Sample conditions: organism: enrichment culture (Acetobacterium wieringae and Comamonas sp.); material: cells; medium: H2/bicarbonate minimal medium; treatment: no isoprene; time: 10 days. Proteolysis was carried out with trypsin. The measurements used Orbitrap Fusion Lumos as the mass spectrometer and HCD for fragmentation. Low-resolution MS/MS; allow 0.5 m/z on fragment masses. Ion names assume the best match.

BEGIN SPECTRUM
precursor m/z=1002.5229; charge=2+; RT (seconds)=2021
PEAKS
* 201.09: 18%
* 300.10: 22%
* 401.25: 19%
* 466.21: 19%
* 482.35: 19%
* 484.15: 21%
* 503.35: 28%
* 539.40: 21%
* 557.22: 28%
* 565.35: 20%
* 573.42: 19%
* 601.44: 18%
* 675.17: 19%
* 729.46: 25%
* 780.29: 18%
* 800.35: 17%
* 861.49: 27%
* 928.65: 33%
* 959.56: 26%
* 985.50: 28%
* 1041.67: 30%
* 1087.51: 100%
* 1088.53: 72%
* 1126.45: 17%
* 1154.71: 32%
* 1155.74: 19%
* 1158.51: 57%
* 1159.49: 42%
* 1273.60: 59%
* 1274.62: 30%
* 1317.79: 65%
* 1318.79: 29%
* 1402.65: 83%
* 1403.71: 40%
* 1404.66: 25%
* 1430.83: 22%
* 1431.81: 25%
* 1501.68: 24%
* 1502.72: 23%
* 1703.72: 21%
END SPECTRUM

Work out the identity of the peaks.
573.42 [y5] | 729.46 [y6] | 800.35 [y7] | 928.65 [y8] | 1041.67 [y9] | 1154.71 [y10] | 1317.79 [y11] | 1430.83 [y12] | 780.29 [y13^2] | 1431.81 [b13] | 557.22 [b6-17] | 1155.74 [y10 iso1] | 1318.79 [y11 iso1]

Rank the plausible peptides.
{"DGTDGQLYILQARPETVK": "almost certain, 99%"}